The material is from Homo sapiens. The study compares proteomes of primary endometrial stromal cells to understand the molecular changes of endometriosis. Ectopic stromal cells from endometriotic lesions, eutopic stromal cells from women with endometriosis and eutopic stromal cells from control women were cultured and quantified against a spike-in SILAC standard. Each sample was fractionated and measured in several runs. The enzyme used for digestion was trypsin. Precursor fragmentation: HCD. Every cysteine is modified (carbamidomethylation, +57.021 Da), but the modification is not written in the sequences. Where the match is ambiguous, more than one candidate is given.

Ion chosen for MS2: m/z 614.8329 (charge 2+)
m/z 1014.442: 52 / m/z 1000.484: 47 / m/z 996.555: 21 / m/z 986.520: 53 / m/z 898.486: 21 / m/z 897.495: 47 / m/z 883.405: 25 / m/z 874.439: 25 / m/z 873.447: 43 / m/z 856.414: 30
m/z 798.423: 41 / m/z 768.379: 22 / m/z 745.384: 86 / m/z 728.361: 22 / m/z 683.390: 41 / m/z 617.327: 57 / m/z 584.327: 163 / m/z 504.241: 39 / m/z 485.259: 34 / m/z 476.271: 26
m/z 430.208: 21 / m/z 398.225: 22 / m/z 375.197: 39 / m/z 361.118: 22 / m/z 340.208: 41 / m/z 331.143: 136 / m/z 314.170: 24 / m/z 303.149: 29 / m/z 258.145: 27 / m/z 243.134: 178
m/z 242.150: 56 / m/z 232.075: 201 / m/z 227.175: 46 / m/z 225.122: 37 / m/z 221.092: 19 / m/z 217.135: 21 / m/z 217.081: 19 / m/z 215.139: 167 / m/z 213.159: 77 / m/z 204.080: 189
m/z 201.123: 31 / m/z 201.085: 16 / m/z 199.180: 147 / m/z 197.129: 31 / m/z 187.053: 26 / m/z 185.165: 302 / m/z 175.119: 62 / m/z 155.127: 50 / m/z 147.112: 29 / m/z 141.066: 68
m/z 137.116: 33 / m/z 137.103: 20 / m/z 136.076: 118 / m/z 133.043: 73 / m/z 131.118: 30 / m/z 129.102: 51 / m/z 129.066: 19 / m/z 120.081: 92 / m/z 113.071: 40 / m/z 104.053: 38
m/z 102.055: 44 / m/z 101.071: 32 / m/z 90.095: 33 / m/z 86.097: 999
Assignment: LELQQLQ(deam)AER (confident)
Share of listed intensity explained: 42%
Cleavages seen: 7 of 9
Species: Homo sapiens
Neutral mass: 1227.651 Da
Residues whose order the peaks leave open: L1-E2, A8-E9
Fragment assignments:
m/z 86.097: immonium L/I
m/z 101.071: immonium Q
m/z 102.055: immonium E
m/z 175.119: y1
m/z 215.139: a2
m/z 225.122: b2-H2O
m/z 243.134: b2
m/z 314.170: internal-LQ(deam)A
m/z 375.197: y3
m/z 485.259: y8-NH3++
m/z 504.241: y4
m/z 617.327: y5
m/z 728.361: y6-NH3
m/z 745.384: y6
m/z 856.414: y7-NH3
m/z 873.447: y7
m/z 986.520: y8